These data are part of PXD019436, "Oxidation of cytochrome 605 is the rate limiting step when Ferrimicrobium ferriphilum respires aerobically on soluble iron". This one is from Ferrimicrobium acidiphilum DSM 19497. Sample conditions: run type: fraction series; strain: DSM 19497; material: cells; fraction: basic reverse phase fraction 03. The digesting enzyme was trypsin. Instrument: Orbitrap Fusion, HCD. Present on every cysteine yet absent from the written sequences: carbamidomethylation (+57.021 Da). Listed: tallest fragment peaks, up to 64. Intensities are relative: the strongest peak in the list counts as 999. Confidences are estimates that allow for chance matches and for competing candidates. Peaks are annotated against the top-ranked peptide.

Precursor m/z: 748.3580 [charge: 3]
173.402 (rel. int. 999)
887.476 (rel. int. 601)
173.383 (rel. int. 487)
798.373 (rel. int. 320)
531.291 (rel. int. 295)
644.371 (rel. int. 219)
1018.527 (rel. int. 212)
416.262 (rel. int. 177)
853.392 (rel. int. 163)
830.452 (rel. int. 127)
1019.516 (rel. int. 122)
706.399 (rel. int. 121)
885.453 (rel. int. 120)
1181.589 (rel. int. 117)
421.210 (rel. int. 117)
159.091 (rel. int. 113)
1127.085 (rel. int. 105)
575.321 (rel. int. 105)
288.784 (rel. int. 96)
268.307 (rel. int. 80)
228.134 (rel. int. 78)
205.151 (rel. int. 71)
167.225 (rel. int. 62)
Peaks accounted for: 159.091 is immonium W, 228.134 is int. VQ, 416.262 is y4, 421.210 is b4, 531.291 is y5, 644.371 is y6, 798.373 is y13 2+, 830.452 is y7, 853.392 is y14-H2O 2+, 887.476 is y8
Best candidate: VSYAVQPDWYM[+15.9949]GWLDGALR (moderate); alternatively VSYAVQPDW[+15.9949]YMGWLDGALR (very weak)
Too few site-determining ions to place the modification firmly.
From protein: Cytochrome bc1 complex cytochrome b subunit (qcrB, A0A0D8FWC6)
Location: 293-311
Organism: Ferrimicrobium acidiphilum
Neutral mass: 2242.052 Da